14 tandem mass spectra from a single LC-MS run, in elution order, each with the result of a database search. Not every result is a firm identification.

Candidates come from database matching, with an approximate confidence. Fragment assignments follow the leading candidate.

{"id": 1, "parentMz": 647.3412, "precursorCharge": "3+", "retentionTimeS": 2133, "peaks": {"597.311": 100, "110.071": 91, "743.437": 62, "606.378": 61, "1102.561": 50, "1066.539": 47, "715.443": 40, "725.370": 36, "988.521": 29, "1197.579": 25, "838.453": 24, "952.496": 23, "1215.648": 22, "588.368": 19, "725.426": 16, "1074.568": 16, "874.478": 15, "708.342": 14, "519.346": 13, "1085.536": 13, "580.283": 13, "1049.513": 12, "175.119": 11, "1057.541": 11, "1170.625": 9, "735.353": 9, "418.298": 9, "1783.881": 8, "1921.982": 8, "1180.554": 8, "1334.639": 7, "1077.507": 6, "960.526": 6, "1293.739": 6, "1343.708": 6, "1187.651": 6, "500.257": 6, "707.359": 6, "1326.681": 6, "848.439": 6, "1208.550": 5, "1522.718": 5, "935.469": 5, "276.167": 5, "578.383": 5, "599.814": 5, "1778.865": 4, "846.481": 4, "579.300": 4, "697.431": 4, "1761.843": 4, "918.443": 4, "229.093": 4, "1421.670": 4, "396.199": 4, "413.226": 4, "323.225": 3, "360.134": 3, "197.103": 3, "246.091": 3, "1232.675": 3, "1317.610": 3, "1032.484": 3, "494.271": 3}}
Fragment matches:
mz,ion
175.119,y1 +R
276.167,y2 +T
413.226,y3 +H
500.257,y4 +S
597.311,y5 +P
725.370,y6 +Q
838.453,y7 +L
952.496,y8 +N
1066.539,y9 +N
1197.579,y10 +M
1334.639,y11 +H
1421.670,y12 +S
1522.718,y13 +T
418.298,b1 +[TMTpro]-L
519.346,b2 +T
606.378,b3 +S
743.437,b4 +H
874.478,b5 +M
988.521,b6 +N
1102.561,b7 +N
1215.648,b8 +L
1343.708,b9 +Q
396.199,y3-NH3
579.300,y5-H2O
580.283,y5-NH3
707.359,y6-H2O
708.342,y6-NH3
935.469,y8-NH3
1049.513,y9-NH3
1180.554,y10-NH3
1317.610,y11-NH3
588.368,b3-H2O
725.426,b4-H2O
1085.536,b7-NH3
599.814,b8-NH3 2+
1326.681,b9-NH3
578.383,a3
715.443,a4
846.481,a5
960.526,a6
1074.568,a7
1187.651,a8
229.093,int NN
246.091,int MN
360.134,int MNN
110.071,immonium H
Peptide call: [TMTpro]-LTSHMNNLQPSHTR - 99%

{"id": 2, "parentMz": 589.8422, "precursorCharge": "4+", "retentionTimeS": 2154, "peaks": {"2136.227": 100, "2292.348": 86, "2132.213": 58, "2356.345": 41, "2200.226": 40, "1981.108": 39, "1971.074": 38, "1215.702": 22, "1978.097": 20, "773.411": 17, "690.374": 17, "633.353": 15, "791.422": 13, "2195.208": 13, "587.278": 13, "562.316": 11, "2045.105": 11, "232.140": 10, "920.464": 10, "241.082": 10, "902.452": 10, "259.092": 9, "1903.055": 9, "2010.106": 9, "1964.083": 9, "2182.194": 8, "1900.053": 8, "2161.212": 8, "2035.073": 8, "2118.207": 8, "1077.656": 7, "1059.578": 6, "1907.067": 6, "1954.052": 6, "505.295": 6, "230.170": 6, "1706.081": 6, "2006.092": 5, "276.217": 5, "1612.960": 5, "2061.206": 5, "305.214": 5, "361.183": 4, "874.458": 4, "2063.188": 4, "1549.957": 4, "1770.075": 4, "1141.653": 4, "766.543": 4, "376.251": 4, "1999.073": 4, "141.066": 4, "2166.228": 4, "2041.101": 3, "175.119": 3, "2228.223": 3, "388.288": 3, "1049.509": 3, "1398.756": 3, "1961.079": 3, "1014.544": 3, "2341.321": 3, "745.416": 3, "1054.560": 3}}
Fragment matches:
mz,ion
175.119,y1 +R
232.140,y2 +G
361.183,y3 +E
587.278,y5 +PE
1215.702,y8 +PVK[TMTpro]
1141.653,b4
1770.075,b7 +PVK[TMTpro]
1077.656,b4-CH4SO
1706.081,b7-CH4SO
2061.206,b10-CH4SO
2356.345,prec
305.214,intact tag
Peptide call: [TMTpro]-M[Oxidation]K[TMTpro]QEPVK[TMTpro]PEEGR - 90%

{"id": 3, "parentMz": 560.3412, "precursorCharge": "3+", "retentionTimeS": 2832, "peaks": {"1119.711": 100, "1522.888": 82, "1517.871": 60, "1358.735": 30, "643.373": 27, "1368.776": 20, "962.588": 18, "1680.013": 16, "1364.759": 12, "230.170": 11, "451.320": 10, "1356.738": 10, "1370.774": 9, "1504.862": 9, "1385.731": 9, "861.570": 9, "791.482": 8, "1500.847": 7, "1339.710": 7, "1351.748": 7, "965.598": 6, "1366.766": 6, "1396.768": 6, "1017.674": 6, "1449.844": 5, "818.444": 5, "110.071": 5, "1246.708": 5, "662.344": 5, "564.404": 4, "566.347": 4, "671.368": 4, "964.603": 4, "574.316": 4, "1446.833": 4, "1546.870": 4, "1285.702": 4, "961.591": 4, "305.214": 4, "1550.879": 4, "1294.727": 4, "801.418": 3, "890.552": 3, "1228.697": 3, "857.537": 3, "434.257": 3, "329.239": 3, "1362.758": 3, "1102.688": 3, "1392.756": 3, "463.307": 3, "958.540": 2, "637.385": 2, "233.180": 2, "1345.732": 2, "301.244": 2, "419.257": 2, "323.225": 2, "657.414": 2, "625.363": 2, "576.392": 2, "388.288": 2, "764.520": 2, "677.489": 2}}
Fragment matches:
mz,ion
451.320,y1 +K[TMTpro]
564.404,y2 +L
677.489,y3 +L
764.520,y4 +S
861.570,y5 +P
1017.674,y6 +R
419.257,b1 +[TMTpro]-N
662.344,b3 +QD
818.444,b4 +R
1228.697,b8
801.418,b4-NH3
305.214,intact tag
Peptide call: [TMTpro]-NQDRPSLLK[TMTpro] - 90%

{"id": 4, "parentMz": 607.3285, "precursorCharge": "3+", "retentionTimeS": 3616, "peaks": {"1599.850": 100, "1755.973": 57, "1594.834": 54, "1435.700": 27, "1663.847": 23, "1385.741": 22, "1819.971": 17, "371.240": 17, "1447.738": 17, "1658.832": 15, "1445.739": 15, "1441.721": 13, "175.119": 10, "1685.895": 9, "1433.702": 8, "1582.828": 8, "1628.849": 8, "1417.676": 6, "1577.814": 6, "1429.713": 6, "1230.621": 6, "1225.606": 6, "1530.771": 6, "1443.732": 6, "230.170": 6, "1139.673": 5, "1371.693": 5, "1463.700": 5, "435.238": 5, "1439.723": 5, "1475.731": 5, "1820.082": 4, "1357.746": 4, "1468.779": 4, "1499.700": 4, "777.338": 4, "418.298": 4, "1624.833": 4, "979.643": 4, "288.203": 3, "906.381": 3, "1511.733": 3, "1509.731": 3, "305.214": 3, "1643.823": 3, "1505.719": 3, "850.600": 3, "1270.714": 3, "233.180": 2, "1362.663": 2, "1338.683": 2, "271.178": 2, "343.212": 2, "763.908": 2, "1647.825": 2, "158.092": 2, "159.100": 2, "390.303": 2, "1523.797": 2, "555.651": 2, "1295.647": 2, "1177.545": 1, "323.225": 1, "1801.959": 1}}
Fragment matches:
mz,ion
175.119,y1 +R
288.203,y2 +L
435.238,y3 +M[Oxidation]
418.298,b1 +[TMTpro]-L
850.600,b2 +K[TMTpro]
979.643,b3 +E
1139.673,b4 +C[Carbamidomethyl]
1270.714,b5 +M
1385.741,b6 +D
158.092,y1-NH3
271.178,y2-NH3
371.240,y3-CH4SO
777.338,y6-CH4SO
906.381,y7-CH4SO
1338.683,y8-CH4SO
1468.779,b7-CH4SO
390.303,a1
1357.746,a6
1819.971,prec
305.214,intact tag
Peptide call: [TMTpro]-LK[TMTpro]EC[Carbamidomethyl]MDM[Oxidation]LR - 90%

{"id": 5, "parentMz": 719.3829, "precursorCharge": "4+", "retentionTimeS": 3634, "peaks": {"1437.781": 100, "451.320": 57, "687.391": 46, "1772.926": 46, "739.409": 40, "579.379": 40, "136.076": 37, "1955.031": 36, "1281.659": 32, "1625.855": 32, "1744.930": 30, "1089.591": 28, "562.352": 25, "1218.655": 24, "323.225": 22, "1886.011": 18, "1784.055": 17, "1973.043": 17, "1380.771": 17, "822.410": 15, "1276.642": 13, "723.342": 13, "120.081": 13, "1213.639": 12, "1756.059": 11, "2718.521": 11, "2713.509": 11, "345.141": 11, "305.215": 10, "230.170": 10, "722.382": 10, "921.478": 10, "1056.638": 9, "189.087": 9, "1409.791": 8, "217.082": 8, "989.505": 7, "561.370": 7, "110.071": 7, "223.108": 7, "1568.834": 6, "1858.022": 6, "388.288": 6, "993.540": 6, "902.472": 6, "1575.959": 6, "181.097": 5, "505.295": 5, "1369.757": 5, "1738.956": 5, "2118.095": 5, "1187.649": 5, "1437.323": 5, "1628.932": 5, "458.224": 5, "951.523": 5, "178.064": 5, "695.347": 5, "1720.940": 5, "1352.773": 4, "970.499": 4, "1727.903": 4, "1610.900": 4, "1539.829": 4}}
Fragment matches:
mz,ion
451.320,y1 +K[TMTpro]
579.379,y2 +Q
739.409,y3 +C[Carbamidomethyl]
902.472,y4 +Y
989.505,y5 +S
1568.834,b11
1625.855,b12 +G
1772.926,b13 +F
1886.011,b14 +I
1973.043,b15 +S
561.370,y2-H2O
562.352,y2-NH3
722.382,y3-NH3
1955.031,b15-H2O
2118.095,b16-H2O
1744.930,a13
1858.022,a14
110.071,immonium H
120.081,immonium F
136.076,immonium Y
305.215,intact tag
Peptide call: [TMTpro]-SEQLQHVVQSQGFISYC[Carbamidomethyl]QK[TMTpro] - 90%

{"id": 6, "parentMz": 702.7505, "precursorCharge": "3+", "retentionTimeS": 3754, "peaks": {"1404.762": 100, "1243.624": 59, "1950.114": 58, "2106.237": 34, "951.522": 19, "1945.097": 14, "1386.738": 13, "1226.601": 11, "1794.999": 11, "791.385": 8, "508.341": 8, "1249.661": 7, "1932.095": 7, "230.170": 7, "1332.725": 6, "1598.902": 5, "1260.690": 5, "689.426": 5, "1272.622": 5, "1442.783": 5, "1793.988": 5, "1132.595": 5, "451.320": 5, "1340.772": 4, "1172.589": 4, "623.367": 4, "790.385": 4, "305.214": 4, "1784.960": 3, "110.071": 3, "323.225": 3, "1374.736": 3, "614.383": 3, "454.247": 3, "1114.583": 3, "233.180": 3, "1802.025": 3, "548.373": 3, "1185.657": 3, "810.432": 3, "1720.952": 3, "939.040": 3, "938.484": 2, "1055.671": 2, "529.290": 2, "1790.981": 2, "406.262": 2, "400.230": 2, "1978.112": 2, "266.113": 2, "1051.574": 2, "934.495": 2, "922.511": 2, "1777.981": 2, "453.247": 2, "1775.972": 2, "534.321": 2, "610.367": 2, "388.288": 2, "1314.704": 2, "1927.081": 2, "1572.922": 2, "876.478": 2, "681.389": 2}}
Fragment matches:
mz,ion
451.320,y1 +K[TMTpro]
508.341,y2 +G
623.367,y3 +D
1055.671,y4 +K[TMTpro]
1572.922,y8
406.262,b1 +[TMTpro]-T
534.321,b2 +Q
681.389,b3 +F
810.432,b4 +E
938.484,b5 +Q
1051.574,b6 +L
1598.902,b8 +K[TMTpro]D
2106.237,prec
305.214,intact tag
Peptide call: [TMTpro]-TQFEQLK[TMTpro]DGK[TMTpro] - 90%

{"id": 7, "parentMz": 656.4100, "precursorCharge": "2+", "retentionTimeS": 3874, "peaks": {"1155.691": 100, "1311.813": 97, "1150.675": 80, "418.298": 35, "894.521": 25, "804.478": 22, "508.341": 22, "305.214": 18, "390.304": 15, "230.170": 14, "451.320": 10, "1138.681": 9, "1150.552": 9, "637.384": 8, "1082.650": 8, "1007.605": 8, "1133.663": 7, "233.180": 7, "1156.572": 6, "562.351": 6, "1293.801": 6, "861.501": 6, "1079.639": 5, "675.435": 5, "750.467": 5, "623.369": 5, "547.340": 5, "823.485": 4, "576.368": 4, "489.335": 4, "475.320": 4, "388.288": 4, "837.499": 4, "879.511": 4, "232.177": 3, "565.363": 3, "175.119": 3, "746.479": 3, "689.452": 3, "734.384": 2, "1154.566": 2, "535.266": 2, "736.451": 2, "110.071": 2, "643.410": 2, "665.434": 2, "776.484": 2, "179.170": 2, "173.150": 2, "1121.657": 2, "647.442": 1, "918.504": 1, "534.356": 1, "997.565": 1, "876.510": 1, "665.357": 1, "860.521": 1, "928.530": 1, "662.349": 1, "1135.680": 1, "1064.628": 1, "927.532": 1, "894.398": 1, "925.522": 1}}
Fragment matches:
mz,ion
451.320,y1 +K[TMTpro]
508.341,y2 +G
637.384,y3 +E
750.467,y4 +L
837.499,y5 +S
894.521,y6 +G
418.298,b1 +[TMTpro]-I
475.320,b2 +G
562.351,b3 +S
675.435,b4 +L
804.478,b5 +E
861.501,b6 +G
876.510,y6-H2O
390.304,a1
534.356,a3
647.442,a4
776.484,a5
1311.813,prec
305.214,intact tag
Peptide call: [TMTpro]-IGSLEGK[TMTpro] - 60%; [TMTpro]-LGSIEGK[TMTpro] - 35%

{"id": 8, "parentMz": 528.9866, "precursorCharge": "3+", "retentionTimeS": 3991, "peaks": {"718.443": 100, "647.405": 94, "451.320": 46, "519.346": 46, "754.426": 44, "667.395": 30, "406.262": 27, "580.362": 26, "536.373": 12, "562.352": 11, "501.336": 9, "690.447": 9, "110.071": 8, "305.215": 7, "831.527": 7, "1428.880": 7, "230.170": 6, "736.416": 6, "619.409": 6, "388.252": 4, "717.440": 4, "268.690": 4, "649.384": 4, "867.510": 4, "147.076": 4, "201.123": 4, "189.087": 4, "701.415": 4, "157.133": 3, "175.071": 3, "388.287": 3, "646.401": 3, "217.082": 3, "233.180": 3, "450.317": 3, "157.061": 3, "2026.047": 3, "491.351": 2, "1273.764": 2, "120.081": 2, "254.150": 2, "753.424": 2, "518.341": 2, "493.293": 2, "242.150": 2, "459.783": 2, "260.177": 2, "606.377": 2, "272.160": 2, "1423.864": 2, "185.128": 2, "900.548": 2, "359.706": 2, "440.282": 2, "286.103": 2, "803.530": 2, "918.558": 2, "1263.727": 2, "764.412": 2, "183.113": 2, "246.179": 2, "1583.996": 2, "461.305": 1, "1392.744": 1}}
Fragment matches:
mz,ion
451.320,y1 +K[TMTpro]
580.362,y2 +E
667.395,y3 +S
754.426,y4 +S
867.510,y5 +L
406.262,b1 +[TMTpro]-T
519.346,b2 +L
647.405,b3 +Q
718.443,b4 +A
831.527,b5 +L
918.558,b6 +S
562.352,y2-H2O
649.384,y3-H2O
736.416,y4-H2O
501.336,b2-H2O
701.415,b4-NH3
900.548,b6-H2O
491.351,a2
619.409,a3
690.447,a4
803.530,a5
147.076,int SS-CO
157.061,int SS-H2O
157.133,int AL-CO
175.071,int SS
183.113,int LS-H2O
185.128,int AL
189.087,int SE-CO
201.123,int LS
217.082,int SE
242.150,int LQ
254.150,int ALS-H2O
272.160,int ALS
305.215,intact tag
Peptide call: [TMTpro]-TLQALSSEK[TMTpro] - 99%

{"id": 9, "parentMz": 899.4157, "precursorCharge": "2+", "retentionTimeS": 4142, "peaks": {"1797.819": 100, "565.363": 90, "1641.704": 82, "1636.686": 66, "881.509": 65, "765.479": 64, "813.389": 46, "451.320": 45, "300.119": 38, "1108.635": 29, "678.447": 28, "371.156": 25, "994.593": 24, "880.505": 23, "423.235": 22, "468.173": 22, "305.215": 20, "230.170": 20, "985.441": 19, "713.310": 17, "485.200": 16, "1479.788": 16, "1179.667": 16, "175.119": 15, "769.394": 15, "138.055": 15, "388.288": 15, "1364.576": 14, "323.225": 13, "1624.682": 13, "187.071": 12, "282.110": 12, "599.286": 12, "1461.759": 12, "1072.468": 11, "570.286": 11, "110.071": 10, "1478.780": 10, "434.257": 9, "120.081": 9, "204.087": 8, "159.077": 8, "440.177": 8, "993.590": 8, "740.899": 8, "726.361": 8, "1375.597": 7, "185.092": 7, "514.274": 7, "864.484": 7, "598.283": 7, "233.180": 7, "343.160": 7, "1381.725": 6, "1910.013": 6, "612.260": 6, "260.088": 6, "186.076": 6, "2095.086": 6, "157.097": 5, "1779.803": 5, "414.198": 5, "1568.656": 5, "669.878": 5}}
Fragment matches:
mz,ion
175.119,y1 +R
423.235,y3 +FT
1072.468,y9
1364.576,y11 +YE
434.257,b1 +[TMTpro]-E
726.361,b3 +YE
813.389,b4 +S
985.441,b6 +GD
1375.597,b9 +FQD
1797.819,prec
120.081,immonium F
305.215,intact tag
Peptide call: [TMTpro]-EYESGDFQDFTR - 90%

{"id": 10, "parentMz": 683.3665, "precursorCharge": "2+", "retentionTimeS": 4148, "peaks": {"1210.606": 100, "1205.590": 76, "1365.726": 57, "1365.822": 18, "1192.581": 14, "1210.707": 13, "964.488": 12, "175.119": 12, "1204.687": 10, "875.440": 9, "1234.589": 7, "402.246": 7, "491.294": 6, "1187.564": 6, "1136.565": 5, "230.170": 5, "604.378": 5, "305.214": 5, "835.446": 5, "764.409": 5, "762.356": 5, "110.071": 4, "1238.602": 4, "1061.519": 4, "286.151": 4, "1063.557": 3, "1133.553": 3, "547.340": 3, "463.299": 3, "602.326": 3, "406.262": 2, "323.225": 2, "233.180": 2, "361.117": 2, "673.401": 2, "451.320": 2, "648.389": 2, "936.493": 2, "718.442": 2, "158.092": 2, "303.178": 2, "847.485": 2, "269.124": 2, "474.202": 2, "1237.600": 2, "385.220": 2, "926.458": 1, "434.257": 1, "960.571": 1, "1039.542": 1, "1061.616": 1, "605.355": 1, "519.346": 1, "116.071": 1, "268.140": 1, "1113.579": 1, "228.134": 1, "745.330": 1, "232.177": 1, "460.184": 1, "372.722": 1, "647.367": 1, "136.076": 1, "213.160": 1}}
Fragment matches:
mz,ion
175.119,y1 +R
303.178,y2 +Q
402.246,y3 +V
602.326,y5 +AE
762.356,y6 +C[Carbamidomethyl]
875.440,y7 +L
491.294,b1 +[TMTpro]-W
604.378,b2 +L
764.409,b3 +C[Carbamidomethyl]
835.446,b4 +A
964.488,b5 +E
1063.557,b6 +V
158.092,y1-NH3
286.151,y2-NH3
385.220,y3-NH3
745.330,y6-NH3
463.299,a1
936.493,a5
1365.726,prec
305.214,intact tag
Peptide call: [TMTpro]-WLC[Carbamidomethyl]AEVQR - 99%

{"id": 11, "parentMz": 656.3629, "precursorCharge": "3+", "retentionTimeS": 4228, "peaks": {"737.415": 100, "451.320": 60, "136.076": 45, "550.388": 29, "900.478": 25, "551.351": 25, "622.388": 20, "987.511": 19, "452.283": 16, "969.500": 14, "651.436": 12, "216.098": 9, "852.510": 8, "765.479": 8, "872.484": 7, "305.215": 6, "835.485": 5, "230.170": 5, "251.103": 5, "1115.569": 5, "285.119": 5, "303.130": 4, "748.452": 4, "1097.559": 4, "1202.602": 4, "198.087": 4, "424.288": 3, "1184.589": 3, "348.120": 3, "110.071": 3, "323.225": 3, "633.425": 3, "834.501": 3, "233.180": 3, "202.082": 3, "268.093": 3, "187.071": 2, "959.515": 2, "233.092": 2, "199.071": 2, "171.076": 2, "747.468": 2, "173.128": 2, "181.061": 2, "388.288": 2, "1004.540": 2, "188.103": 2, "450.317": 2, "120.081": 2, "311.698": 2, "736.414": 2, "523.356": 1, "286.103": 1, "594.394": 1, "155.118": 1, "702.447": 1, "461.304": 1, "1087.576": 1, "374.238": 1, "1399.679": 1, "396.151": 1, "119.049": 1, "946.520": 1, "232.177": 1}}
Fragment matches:
mz,ion
451.320,y1 +K[TMTpro]
550.388,y2 +V
651.436,y3 +T
765.479,y4 +N
852.510,y5 +S
452.283,b1 +[TMTpro]-F
551.351,b2 +V
622.388,b3 +A
737.415,b4 +D
900.478,b5 +Y
987.511,b6 +S
1115.569,b7 +Q
1202.602,b8 +S
633.425,y3-H2O
747.468,y4-H2O
748.452,y4-NH3
374.238,y4-H2O 2+
834.501,y5-H2O
835.485,y5-NH3
969.500,b6-H2O
1097.559,b7-H2O
1184.589,b8-H2O
1399.679,b10-H2O
424.288,a1
523.356,a2
594.394,a3
872.484,a5
959.515,a6
1087.576,a7
187.071,int AD
188.103,int SQ-CO
198.087,int SQ-H2O
202.082,int SN
216.098,int SQ
233.092,int YS-H2O
251.103,int YS
285.119,int SQS-H2O
303.130,int SQS
120.081,immonium F
136.076,immonium Y
305.215,intact tag
Peptide call: [TMTpro]-FVADYSQSNTVK[TMTpro] - 99%

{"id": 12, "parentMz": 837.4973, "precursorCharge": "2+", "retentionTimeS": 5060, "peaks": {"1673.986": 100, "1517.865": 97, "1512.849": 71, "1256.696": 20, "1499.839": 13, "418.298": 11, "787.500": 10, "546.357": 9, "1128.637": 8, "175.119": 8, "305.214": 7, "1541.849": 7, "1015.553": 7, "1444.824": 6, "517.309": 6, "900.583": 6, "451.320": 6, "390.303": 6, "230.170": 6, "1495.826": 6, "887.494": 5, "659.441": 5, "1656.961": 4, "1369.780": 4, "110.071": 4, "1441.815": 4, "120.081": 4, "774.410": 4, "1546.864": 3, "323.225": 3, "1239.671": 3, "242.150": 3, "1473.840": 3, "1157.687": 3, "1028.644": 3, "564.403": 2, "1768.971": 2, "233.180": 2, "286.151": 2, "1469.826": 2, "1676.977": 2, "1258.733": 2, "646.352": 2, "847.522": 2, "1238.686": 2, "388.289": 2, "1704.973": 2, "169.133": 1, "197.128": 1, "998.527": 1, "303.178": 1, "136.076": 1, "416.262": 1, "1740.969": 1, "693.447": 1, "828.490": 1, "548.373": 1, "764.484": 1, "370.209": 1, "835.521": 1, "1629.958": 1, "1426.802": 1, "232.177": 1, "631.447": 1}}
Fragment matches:
mz,ion
175.119,y1 +R
303.178,y2 +Q
416.262,y3 +L
517.309,y4 +T
646.352,y5 +E
774.410,y6 +Q
887.494,y7 +I
1015.553,y8 +Q
1128.637,y9 +L
1256.696,y10 +Q
418.298,b1 +[TMTpro]-I
546.357,b2 +Q
659.441,b3 +L
787.500,b4 +Q
900.583,b5 +I
1028.644,b6 +Q
1157.687,b7 +E
1258.733,b8 +T
286.151,y2-NH3
998.527,y8-NH3
1238.686,y10-H2O
1239.671,y10-NH3
390.303,a1
631.447,a3
828.490,prec-H2O 2+
1673.986,prec
370.209,int QLQ
305.214,intact tag
Peptide call: [TMTpro]-IQLQIQETLQR - 99%

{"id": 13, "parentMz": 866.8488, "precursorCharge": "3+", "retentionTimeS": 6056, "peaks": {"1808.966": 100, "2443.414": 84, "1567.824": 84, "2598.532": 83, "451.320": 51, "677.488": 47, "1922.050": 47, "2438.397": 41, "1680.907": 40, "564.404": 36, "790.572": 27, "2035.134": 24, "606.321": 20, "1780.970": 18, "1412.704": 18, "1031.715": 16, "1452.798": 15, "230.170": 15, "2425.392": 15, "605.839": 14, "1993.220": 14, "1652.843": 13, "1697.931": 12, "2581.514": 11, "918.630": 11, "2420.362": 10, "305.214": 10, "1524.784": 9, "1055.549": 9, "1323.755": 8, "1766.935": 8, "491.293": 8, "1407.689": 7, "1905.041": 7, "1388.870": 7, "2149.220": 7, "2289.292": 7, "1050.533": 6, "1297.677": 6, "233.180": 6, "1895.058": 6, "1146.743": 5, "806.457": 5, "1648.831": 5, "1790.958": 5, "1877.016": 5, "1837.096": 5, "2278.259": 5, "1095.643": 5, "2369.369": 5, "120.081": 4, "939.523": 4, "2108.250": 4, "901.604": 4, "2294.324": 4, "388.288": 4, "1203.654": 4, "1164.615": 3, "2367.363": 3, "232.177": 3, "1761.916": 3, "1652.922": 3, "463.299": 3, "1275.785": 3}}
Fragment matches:
mz,ion
451.320,y1 +K[TMTpro]
564.404,y2 +I
677.488,y3 +L
790.572,y4 +I
918.630,y5 +Q
1031.715,y6 +L
1146.743,y7 +D
1275.785,y8 +E
1388.870,y9 +L
1993.220,y12 +GK[TMTpro]D
2108.250,y13 +D
491.293,b1 +[TMTpro]-W
606.321,b2 +D
1095.643,b4 +GK[TMTpro]
605.839,b5 2+ +D
1323.755,b6 +L
1452.798,b7 +E
1567.824,b8 +D
1680.907,b9 +L
1808.966,b10 +Q
1922.050,b11 +I
2035.134,b12 +L
901.604,y5-NH3
1790.958,b10-H2O
1905.041,b11-NH3
463.299,a1
1652.922,a9
1780.970,a10
2598.532,prec
305.214,intact tag
Peptide call: [TMTpro]-WDGK[TMTpro]DLEDLQILIK[TMTpro] - 99%

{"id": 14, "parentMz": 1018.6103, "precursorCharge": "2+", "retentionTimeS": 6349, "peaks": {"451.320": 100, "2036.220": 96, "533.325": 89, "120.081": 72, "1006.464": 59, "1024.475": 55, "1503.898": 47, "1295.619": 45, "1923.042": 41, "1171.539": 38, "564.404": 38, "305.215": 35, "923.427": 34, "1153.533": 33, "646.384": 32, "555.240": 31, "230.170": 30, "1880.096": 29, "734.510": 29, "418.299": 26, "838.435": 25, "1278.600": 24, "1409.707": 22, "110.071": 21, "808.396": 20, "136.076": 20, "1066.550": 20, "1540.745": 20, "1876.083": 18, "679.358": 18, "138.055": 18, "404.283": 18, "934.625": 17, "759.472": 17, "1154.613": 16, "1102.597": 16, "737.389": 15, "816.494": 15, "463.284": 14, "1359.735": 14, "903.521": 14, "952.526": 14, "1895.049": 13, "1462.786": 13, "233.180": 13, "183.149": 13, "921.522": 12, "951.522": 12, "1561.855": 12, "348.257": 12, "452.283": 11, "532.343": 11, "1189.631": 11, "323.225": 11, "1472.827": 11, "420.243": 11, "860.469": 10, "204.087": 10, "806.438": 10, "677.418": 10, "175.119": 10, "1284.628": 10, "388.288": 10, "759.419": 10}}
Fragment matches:
mz,ion
451.320,y1 +K[TMTpro]
564.404,y2 +I
734.510,y4 +GL
934.625,y6 +SL
532.343,y7 2+ +E
1503.898,y11
418.299,b1 +[TMTpro]-L
533.325,b2 +D
759.419,b4 +PE
860.469,b5 +T
1102.597,b7 +LE
1189.631,b8 +S
1359.735,b10 +LG
1472.827,b11 +L
2036.220,prec
305.215,intact tag
Peptide call: [TMTpro]-LDPETLESLGLIK[TMTpro] - 99%

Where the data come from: Species of origin: Rattus norvegicus. Conditions of this sample: material: hippocampus; time: young adult (8 weeks old at start); tmt mix: ethanol gavage and water gavage rats; fraction: 8. The proteins underwent trypsin digestion. Instrument: Q Exactive HF.